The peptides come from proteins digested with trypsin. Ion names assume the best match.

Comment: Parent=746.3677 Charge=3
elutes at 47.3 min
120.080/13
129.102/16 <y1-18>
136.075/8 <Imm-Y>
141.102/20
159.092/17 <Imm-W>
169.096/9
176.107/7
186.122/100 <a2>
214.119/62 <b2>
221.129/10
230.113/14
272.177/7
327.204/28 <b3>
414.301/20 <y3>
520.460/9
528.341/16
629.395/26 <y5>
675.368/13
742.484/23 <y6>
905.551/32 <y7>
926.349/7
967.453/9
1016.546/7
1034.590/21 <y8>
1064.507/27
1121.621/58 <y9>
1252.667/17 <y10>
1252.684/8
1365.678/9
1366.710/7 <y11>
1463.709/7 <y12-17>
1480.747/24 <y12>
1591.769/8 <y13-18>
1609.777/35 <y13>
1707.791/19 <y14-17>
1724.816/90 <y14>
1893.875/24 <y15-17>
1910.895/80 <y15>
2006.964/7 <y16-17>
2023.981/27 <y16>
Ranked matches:
* NVLWDENNMSEYLTNPK(+42.05)K (85%)
Modified residues: trimethylation on K17
Molecular formula: C99H153N25O32S
Calculated mass: 2236.0834 Da
Mass error: -1.0 ppm
Intensity explained: 80%
Bond coverage: 13 of 17